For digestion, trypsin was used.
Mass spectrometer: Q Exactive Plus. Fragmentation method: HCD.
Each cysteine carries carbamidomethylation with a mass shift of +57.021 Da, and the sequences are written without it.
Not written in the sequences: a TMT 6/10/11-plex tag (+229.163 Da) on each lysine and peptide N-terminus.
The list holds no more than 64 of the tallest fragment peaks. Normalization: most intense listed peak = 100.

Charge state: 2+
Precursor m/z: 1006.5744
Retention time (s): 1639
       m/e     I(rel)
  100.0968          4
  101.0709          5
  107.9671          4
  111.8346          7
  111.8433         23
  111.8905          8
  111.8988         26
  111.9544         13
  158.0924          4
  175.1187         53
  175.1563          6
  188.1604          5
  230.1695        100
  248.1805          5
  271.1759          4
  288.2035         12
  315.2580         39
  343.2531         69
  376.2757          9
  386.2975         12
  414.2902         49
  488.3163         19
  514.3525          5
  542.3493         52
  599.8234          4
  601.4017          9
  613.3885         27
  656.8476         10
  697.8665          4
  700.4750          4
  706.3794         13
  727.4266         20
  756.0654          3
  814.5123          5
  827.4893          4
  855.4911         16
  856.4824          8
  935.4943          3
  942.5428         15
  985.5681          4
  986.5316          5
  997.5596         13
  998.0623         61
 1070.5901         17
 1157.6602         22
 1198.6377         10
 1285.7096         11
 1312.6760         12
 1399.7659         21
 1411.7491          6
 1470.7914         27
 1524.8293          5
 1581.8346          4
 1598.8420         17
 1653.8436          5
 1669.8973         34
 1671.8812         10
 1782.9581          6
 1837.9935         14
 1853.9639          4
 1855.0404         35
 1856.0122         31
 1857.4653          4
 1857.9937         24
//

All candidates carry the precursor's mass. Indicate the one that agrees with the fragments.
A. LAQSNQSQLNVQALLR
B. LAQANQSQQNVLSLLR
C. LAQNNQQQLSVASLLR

Answer: B
Matching the b and y ions to the spectrum gives 8 for A, 23 for B and 10 for C.

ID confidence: secure
Explained peaks: y1 +R (175.1187) | y2 +L (288.2035) | y4 +SL (488.3163) | y5 +L (601.4017) | y6 +V (700.4750) | y7 +N (814.5123) | y10 +SQQ (1157.6602) | y11 +Q (1285.7096) | y12 +N (1399.7659) | y13 +A (1470.7914) | y14 +Q (1598.8420) | y15 +A (1669.8973) | b1 +L (343.2531) | b2 +A (414.2902) | b3 +Q (542.3493) | b4 +A (613.3885) | b5 +N (727.4266) | b6 +Q (855.4911) | b8 +SQ (1070.5901) | b9 +Q (1198.6377) | b10 +N (1312.6760) | b11 +V (1411.7491) | b12 +L (1524.8293) | y1-NH3 (158.0924) | y2-NH3 (271.1759) | y14-NH3 (1581.8346) | a1 (315.2580) | a2 (386.2975) | a3 (514.3525) | a6 (827.4893) | p-H2O²⁺ (997.5596) | p-NH3²⁺ (998.0623) | immonium Q (101.0709) | tag ion (230.1695)